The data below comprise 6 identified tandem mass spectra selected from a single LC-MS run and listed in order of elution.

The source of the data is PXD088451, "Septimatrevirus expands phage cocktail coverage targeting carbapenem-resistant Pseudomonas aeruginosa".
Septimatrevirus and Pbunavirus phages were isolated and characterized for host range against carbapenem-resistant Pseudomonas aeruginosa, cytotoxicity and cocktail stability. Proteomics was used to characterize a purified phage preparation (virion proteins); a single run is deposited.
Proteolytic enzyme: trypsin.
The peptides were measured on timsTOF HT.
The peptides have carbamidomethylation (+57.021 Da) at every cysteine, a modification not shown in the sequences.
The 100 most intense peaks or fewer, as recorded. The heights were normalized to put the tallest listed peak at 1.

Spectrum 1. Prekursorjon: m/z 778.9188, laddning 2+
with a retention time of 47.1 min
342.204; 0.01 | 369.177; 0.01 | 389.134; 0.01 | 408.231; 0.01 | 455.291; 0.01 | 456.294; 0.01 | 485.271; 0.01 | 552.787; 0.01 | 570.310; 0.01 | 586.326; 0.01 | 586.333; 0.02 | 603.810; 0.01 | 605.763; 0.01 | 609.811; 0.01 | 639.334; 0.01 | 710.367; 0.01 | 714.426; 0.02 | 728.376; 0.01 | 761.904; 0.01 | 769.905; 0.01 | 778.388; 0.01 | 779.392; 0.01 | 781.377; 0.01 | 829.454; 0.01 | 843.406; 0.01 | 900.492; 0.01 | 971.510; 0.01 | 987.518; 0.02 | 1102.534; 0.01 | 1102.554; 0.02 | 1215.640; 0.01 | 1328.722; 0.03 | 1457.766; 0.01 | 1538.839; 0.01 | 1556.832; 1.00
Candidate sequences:
1. VELIDSADKPGVTGR	high
Matched peaks: [(342.204, "b(3)"), (455.291, "b(4)"), (456.294, "b(4) isotope"), (570.310, "b(5)"), (586.333, "y(6)"), (639.334, "b(6)-H2O"), (710.367, "b(7)-H2O"), (714.426, "y(7)"), (728.376, "b(7)"), (769.905, "precursor-H2O 2+"), (829.454, "y(8)"), (843.406, "b(8)"), (900.492, "y(9)"), (971.510, "b(9)"), (987.518, "y(10)"), (1102.554, "y(11)"), (1215.640, "y(12)"), (1328.722, "y(13)"), (1457.766, "y(14)"), (1556.832, "precursor")]

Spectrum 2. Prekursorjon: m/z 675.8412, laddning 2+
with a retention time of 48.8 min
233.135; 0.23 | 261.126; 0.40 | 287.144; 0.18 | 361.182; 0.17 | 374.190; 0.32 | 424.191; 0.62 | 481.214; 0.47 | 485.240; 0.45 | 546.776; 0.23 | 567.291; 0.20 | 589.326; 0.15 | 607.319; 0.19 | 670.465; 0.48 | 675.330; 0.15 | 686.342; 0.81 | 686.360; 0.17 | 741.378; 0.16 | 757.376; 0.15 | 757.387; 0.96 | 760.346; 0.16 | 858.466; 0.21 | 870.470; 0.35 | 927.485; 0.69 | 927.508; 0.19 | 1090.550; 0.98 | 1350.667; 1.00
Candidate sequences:
1. M(+15.99)LYGLAAQGDAPK	high
Matched peaks: [(233.135, "a(2)"), (261.126, "b(2)"), (424.191, "b(3)"), (481.214, "b(4)"), (686.342, "y(7)"), (757.387, "y(8)"), (870.470, "y(9)"), (927.485, "y(10)"), (1090.550, "y(11)"), (1350.667, "precursor")]

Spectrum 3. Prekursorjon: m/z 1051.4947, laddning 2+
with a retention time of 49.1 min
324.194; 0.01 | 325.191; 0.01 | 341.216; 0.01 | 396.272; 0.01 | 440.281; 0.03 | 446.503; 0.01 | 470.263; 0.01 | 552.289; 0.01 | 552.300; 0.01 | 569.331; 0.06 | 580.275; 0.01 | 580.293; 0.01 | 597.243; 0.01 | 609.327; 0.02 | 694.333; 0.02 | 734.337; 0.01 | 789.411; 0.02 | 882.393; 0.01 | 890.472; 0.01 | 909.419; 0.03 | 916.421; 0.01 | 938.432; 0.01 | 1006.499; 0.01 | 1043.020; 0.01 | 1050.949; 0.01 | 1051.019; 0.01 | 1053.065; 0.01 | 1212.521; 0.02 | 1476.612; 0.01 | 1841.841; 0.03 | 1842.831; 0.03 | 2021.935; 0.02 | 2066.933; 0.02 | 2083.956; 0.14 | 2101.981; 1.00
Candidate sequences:
1. QVIVEGYTDSTGSANYNQR	high
Matched peaks: [(324.194, "b(3)-NH3"), (341.216, "b(3)"), (440.281, "b(4)"), (552.300, "b(5)-NH3"), (569.331, "b(5)"), (580.275, "y(4)"), (609.327, "b(6)-NH3"), (694.333, "y(5)"), (789.411, "b(7)"), (890.472, "b(8)"), (909.419, "y(8)"), (1212.521, "y(11)"), (1476.612, "y(13)"), (2101.981, "precursor")]

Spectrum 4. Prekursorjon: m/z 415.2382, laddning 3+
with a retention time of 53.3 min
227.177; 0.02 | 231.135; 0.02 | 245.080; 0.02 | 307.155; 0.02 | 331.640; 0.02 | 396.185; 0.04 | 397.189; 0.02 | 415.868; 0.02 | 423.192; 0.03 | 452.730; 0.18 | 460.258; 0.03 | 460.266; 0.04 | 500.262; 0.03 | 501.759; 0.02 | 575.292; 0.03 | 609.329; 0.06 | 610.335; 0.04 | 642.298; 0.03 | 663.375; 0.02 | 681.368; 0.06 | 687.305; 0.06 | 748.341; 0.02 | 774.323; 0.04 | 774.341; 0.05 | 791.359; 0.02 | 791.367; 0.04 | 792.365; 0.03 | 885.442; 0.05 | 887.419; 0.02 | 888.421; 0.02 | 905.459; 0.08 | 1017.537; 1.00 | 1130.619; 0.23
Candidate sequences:
1. LLLLSEDERR	very high
Matched peaks: [(227.177, "b(2)"), (245.080, "int(ED)"), (396.185, "y(6) 2+"), (452.730, "y(7) 2+"), (460.266, "y(3)"), (500.262, "y(8)-H2O 2+"), (575.292, "y(4)"), (687.305, "y(5)-NH3"), (774.341, "y(6)-NH3"), (791.367, "y(6)"), (792.365, "y(6) isotope"), (887.419, "y(7)-NH3"), (888.421, "y(7)-NH3 isotope"), (1017.537, "y(8)"), (1130.619, "y(9)")]

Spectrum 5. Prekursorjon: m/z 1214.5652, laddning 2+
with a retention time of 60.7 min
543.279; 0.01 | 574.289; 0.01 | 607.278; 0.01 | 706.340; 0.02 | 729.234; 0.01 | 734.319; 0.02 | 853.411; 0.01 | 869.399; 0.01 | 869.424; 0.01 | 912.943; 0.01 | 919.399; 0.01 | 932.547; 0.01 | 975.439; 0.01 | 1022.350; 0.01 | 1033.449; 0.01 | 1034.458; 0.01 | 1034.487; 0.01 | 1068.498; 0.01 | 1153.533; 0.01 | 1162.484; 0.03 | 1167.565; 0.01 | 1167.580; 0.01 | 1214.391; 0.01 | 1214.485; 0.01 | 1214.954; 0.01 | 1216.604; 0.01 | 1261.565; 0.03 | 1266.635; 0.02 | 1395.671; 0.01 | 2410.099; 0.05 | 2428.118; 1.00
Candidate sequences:
1. YVESQVYQAVVENNACEQAAR	high
Matched peaks: [(574.289, "y(5)"), (607.278, "b(5)"), (706.340, "b(6)"), (734.319, "y(6)"), (869.399, "b(7)"), (919.399, "y(8)"), (1033.449, "y(9)"), (1034.458, "y(9) isotope"), (1068.498, "b(9)"), (1162.484, "y(10)"), (1167.565, "b(10)"), (1261.565, "y(11)"), (1266.635, "b(11)"), (1395.671, "b(12)"), (2428.118, "precursor")]

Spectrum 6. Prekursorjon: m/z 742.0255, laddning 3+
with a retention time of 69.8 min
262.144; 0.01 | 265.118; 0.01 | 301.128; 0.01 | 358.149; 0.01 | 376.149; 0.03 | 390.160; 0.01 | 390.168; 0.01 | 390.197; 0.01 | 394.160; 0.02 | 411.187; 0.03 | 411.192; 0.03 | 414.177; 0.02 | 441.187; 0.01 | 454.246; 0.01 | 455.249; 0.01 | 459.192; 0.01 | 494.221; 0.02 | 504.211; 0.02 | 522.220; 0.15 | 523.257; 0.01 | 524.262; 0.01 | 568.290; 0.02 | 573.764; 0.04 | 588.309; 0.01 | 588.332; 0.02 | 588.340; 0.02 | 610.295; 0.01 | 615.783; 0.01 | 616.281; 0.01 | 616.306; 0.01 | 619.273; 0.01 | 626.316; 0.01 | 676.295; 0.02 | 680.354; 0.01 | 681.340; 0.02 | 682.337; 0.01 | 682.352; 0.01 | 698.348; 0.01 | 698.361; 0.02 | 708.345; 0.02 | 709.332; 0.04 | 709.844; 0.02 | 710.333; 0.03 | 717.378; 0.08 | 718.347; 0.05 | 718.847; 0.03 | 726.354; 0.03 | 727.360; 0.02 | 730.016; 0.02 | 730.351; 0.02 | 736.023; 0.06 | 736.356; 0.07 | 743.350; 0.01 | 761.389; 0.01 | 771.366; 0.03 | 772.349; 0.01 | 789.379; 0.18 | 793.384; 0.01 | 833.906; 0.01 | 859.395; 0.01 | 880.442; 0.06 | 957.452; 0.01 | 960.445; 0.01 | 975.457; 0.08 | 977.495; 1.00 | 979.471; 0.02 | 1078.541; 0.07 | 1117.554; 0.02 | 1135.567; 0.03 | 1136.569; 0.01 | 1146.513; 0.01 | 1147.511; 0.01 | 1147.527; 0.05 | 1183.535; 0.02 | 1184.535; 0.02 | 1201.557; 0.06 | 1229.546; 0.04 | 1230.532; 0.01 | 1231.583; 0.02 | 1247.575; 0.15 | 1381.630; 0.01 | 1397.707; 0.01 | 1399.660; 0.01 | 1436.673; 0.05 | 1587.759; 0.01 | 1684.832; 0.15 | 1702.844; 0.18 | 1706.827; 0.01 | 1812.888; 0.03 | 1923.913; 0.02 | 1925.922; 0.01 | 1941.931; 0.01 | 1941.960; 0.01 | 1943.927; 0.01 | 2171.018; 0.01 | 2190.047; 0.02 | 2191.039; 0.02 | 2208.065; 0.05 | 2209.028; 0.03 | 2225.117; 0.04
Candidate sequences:
1. YTEQPGIWNGTPYEVVQDK	very high
Matched peaks: [(265.118, "b(2)"), (301.128, "int(WN)"), (358.149, "int(WNG)"), (376.149, "b(3)-H2O"), (390.168, "int(PYE)"), (390.197, "y(3)"), (394.160, "b(3)"), (454.246, "int(PGIW)"), (455.249, "int(PGIW) isotope"), (504.211, "b(4)-H2O"), (522.220, "b(4)"), (568.290, "y(10) 2+"), (588.332, "y(5)"), (616.306, "y(11)-H2O 2+"), (619.273, "b(5)"), (676.295, "b(6)"), (717.378, "y(6)"), (718.347, "y(12) 2+"), (718.847, "y(12) 2+ isotope"), (736.023, "precursor-H2O 3+"), (736.356, "precursor-H2O 3+ isotope"), (771.366, "b(7)-H2O"), (772.349, "b(7)-NH3"), (789.379, "b(7)"), (880.442, "y(7)"), (957.452, "b(8)-H2O"), (975.457, "b(8)"), (977.495, "y(8)"), (1078.541, "y(9)"), (1117.554, "y(10)-H2O"), (1135.567, "y(10)"), (1136.569, "y(10) isotope"), (1146.513, "b(10)"), (1147.511, "b(10) isotope"), (1230.532, "b(11)-NH3"), (1247.575, "b(11)"), (1684.832, "y(15)-H2O"), (1702.844, "y(15)"), (1812.888, "y(16)-H2O"), (1941.931, "y(17)-H2O")]